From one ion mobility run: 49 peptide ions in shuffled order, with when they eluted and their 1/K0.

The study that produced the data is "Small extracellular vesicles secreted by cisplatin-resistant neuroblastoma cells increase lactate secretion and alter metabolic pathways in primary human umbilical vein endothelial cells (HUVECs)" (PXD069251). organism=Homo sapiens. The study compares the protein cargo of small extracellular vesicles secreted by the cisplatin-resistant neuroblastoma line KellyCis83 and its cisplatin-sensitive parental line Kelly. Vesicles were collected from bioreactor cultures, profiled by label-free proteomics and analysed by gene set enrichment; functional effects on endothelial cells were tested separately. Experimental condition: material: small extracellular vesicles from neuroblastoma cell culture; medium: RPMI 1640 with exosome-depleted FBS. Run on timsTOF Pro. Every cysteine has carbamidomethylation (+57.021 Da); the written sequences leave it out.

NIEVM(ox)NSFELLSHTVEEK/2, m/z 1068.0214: 40.6 min, 1/K0 1.286
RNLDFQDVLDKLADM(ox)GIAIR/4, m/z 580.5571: 51.5 min, 1/K0 0.839
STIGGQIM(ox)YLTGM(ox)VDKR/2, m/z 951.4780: 34.0 min, 1/K0 1.184
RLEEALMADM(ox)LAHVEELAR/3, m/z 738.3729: 40.9 min, 1/K0 1.041
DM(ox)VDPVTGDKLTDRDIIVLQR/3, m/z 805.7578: 34.6 min, 1/K0 0.960
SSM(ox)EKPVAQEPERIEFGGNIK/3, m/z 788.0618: 22.5 min, 1/K0 0.969
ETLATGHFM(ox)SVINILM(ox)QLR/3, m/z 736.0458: 52.5 min, 1/K0 0.899
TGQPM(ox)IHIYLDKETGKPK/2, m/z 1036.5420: 19.0 min, 1/K0 1.198
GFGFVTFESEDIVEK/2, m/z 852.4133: 45.7 min, 1/K0 1.098
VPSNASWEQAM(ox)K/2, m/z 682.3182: 16.3 min, 1/K0 0.951
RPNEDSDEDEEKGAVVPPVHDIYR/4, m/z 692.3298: 22.1 min, 1/K0 0.931
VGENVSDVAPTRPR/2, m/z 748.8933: 15.6 min, 1/K0 1.045
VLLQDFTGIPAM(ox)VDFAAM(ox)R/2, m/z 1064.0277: 50.6 min, 1/K0 1.212
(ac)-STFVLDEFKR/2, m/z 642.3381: 37.5 min, 1/K0 0.976
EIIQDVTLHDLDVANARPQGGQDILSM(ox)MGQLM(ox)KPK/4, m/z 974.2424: 43.4 min, 1/K0 1.154
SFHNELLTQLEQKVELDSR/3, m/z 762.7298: 41.9 min, 1/K0 0.994
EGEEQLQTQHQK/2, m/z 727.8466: 9.2 min, 1/K0 1.026
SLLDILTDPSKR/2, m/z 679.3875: 42.4 min, 1/K0 1.025
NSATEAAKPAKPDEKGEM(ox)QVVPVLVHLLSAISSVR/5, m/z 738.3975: 53.1 min, 1/K0 0.974
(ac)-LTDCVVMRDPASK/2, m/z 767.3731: 19.7 min, 1/K0 1.048
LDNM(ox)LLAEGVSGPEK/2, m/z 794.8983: 29.5 min, 1/K0 1.052
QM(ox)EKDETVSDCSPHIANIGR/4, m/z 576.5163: 18.2 min, 1/K0 0.910
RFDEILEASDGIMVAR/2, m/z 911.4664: 40.3 min, 1/K0 1.128
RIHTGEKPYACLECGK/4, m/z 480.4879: 11.7 min, 1/K0 0.820
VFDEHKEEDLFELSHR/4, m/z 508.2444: 27.1 min, 1/K0 0.802
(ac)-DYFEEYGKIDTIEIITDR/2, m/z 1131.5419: 50.0 min, 1/K0 1.244
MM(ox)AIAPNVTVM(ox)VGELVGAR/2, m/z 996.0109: 45.7 min, 1/K0 1.166
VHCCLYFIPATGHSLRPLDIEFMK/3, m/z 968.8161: 43.6 min, 1/K0 1.038
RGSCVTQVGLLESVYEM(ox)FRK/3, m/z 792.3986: 43.5 min, 1/K0 1.014
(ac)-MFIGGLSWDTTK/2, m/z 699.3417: 56.0 min, 1/K0 0.964
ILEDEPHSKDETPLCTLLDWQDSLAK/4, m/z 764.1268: 49.2 min, 1/K0 0.977
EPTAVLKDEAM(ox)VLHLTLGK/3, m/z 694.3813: 41.6 min, 1/K0 0.960
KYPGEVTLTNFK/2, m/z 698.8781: 25.8 min, 1/K0 0.989
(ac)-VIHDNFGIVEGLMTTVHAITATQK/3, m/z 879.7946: 55.7 min, 1/K0 1.142
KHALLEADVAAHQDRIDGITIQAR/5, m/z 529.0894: 26.5 min, 1/K0 0.875
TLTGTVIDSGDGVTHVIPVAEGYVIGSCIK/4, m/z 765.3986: 48.4 min, 1/K0 1.027
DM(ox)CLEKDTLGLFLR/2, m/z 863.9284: 44.9 min, 1/K0 1.118
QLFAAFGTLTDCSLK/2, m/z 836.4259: 46.8 min, 1/K0 1.084
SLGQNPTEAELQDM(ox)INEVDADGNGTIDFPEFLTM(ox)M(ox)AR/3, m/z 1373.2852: 55.0 min, 1/K0 1.155
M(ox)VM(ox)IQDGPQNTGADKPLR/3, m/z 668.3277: 18.1 min, 1/K0 0.913
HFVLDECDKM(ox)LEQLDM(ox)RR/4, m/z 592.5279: 27.1 min, 1/K0 0.852
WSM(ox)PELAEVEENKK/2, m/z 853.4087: 24.9 min, 1/K0 1.087
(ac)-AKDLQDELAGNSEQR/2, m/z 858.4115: 21.0 min, 1/K0 1.052
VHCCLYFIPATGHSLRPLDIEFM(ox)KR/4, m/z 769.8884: 37.5 min, 1/K0 0.974
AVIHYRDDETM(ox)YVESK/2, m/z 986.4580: 17.5 min, 1/K0 1.163
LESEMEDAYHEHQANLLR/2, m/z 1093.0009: 30.6 min, 1/K0 1.220
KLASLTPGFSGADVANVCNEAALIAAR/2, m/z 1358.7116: 43.9 min, 1/K0 1.344
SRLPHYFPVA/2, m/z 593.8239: 27.6 min, 1/K0 0.922
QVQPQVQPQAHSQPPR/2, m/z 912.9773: 11.7 min, 1/K0 1.104